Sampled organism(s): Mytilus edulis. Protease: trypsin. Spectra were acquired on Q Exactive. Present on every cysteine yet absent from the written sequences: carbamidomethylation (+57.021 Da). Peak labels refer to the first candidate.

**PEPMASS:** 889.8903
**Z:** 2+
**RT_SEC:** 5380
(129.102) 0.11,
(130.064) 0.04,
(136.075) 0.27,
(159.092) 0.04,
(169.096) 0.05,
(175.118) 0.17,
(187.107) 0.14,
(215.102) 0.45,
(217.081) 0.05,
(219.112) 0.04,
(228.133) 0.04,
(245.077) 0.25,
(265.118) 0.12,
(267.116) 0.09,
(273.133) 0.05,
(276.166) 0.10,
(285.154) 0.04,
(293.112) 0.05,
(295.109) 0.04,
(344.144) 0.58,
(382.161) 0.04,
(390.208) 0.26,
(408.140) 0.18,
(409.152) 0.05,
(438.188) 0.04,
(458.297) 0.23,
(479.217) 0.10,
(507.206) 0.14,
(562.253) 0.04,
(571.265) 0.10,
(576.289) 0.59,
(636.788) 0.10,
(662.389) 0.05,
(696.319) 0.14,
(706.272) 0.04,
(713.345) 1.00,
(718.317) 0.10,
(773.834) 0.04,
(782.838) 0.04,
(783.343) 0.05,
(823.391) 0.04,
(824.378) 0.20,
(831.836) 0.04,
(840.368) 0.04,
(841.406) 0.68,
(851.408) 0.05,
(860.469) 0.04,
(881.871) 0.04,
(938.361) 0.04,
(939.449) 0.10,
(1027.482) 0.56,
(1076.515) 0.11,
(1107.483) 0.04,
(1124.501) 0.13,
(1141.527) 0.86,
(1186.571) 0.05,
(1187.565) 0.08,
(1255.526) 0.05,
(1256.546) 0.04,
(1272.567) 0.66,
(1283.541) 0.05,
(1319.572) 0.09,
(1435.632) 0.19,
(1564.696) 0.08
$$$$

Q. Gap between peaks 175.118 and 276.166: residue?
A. Observed 101.048, residue mass 101.048, matched to threonine (T).

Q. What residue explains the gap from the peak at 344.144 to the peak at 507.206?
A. The difference is 163.062, which corresponds to tyrosine (Y), residue mass 163.063.

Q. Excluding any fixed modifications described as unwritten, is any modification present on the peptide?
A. No modifications to list.

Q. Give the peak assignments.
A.
imm. Y	136.075
imm. W	159.092
y1	175.118
a2	187.107
b2	215.102
internal DE-CO	217.081
internal DE	245.077
internal EY-CO	265.118
internal YM-CO	267.116
y2	276.166
internal EY	293.112
internal YM	295.109
b3	344.144
y3	390.208
internal DEY	408.140
internal YMN	409.152
internal HWN	438.188
b4	507.206
y8^2+	571.265
y4	576.289
y9^2+	636.788
y5-NH3	696.319
y5	713.345
y10^2+	718.317
y11-H2O^2+	773.834
y11^2+	782.838
y11^2+ 13C	783.343
y6-H2O	823.391
y6-NH3	824.378
y12-NH3^2+	831.836
y6	841.406
b7	938.361
y7	1027.482
y8-NH3	1124.501
y8	1141.527
y9-NH3	1255.526
y9	1272.567
y10	1435.632

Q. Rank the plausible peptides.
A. VDEYMNWQHWNTR
Estimated confidence: confident, 99%